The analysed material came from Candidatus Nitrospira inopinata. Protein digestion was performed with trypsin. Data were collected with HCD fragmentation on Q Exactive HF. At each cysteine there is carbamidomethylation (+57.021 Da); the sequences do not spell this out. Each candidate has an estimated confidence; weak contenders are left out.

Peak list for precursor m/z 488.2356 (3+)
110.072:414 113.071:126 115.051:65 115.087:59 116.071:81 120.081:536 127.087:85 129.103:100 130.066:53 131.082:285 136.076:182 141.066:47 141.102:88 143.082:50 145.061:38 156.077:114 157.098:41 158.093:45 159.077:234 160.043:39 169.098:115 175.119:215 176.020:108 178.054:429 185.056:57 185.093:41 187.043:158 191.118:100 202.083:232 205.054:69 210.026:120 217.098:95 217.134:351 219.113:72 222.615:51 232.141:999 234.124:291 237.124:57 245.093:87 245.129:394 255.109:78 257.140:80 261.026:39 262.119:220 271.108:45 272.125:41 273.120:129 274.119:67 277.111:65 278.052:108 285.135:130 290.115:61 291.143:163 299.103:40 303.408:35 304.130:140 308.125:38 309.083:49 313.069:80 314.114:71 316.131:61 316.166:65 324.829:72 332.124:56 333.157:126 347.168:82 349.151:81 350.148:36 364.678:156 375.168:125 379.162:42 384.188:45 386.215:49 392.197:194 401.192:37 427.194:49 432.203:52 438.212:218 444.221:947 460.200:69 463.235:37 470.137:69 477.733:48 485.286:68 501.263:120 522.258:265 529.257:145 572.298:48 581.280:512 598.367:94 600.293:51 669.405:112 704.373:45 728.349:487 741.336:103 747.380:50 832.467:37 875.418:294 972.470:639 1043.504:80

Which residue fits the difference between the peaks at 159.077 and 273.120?
Here the gap is 114.043, a match for asparagine (N) with its residue mass of 114.043.

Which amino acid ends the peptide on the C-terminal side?
The residue is arginine (R).

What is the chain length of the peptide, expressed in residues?
13 residues long.

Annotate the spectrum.
175.12: y(1)
232.14: y(2)
347.17: y(3)
444.22: y(4)
222.62: y(4)²⁺
581.28: y(5)
291.14: y(5)²⁺
728.35: y(6)
364.68: y(6)²⁺
875.42: y(7)
438.21: y(7)²⁺
972.47: y(8)
1043.50: y(9)
522.26: y(9)²⁺
159.08: b(2)
273.12: b(3)
158.09: y(1)-NH3
427.19: y(4)-NH3
477.73: y(8)-H2O²⁺
141.07: b(2)-H2O
255.11: b(3)-H2O
131.08: a(2)
141.10: internal AP-CO
169.10: internal AP
191.12: internal FA-CO
202.08: internal SN
217.13: internal PF-CO
219.11: internal FA
234.12: internal NF-CO
245.13: internal PF
257.14: internal FH-CO
262.12: internal NF
285.14: internal FH
316.17: internal FAP
333.16: internal NFA
349.15: internal SNF
350.15: internal HPD
392.20: internal PFF
432.20: internal FFH
463.24: internal FAPF
529.26: internal PFFH
741.34: internal PFFHPD
110.07: immonium H
120.08: immonium F

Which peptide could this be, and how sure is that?
ASNFAPFFHPDGR 0.99

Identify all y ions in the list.
y1, y2, y3, y4, y5, y6, y7, y8 and y9.

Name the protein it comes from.
TolB protein (NITINOP_1163, A0A0S4KSI6), residues 291 to 303.

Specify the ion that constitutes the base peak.
The annotation at m/z 232.141 is y(2), which stands for the last 2 residues (GR), charge 1+.